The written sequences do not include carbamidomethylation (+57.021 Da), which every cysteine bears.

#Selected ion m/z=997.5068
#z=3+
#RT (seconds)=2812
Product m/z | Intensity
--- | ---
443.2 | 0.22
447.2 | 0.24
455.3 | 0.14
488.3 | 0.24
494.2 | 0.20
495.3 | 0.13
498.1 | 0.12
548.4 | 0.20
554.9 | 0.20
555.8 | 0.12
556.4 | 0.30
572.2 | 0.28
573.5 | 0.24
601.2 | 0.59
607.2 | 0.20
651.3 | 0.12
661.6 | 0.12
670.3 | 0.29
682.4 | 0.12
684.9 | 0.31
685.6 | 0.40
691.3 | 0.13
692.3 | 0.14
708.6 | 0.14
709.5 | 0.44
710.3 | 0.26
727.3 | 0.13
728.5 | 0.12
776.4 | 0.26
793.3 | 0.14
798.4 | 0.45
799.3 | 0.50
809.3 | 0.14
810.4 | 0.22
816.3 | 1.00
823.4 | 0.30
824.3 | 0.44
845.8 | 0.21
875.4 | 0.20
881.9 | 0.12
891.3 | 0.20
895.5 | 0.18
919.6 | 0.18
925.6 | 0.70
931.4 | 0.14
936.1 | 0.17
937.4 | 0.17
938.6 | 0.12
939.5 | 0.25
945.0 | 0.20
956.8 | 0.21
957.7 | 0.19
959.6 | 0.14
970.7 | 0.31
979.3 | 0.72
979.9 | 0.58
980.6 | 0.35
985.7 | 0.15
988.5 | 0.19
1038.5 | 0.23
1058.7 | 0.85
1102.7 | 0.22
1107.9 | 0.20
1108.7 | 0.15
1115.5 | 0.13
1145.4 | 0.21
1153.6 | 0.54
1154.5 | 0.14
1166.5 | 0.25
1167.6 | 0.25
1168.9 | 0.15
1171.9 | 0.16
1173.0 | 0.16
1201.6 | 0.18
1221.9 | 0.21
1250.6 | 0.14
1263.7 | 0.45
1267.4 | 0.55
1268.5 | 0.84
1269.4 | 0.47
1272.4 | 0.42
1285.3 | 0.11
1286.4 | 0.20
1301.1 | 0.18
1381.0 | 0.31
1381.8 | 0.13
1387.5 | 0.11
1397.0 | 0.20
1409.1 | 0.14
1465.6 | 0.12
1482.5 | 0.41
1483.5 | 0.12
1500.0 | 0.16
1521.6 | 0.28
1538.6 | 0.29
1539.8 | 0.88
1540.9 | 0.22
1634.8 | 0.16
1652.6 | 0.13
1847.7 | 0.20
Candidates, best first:
1. VVPFELPM(+15.99)GEGEAM(+15.99)NGVVNIVDLTGSQR (prob. 0.90)
PTMs: oxidation on M8 and oxidation on M14 | Formula: C128H208N34O44S2 | Intensity explained: 27% | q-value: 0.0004 | Neutral mass: 2989.499 Da
Assignments: 443.2 = b4 | 447.2 = y4 | 548.4 = y5 | 572.2 = b5 | 601.2 = y11^2 | 685.6 = b6 | 776.4 = y7 | 810.4 = y15^2 | 845.8 = b16^2 or y16^2 | 875.4 = y8 | 895.5 = b17^2 | 936.1 = b18-H2O^2 | 945.0 = b18^2 | 988.5 = y9 | 1058.7 = b20^2 | 1102.7 = y10 | 1107.9 = b21^2 | 1115.5 = b10 | 1153.6 = y22^2 | 1201.6 = y11 | 1263.7 = b24-H2O^2 | 1272.4 = b24^2 | 1301.1 = b25^2 | 1397.0 = y26^2 | 1409.1 = b27^2

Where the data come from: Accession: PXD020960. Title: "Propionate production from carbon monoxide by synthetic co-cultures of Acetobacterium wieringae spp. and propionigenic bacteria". The study's record names Acetobacterium wieringae and Anaerotignum neopropionicum DSM 3847. Experimental condition: strain: Acetobacterium wieringae strain JM + Anaerotignum neopropionicum DSM 3847; material: cell pellet; treatment: carbon monoxide with 20 mM acetate; medium: basal medium with 1 mM formate, 0.1 g/L yeast extract, 20 mM acetate, CO/N2/CO2 (50:30:20) headspace; time: day 15; extract: SDS lysate, in-gel trypsin digest; fraction: gel slice 2. Proteins were cut into peptides with trypsin. Instrument used: LTQ Orbitrap. Fragmentation used: CID. Fragments were measured at unit resolution, so match them within 0.5 m/z.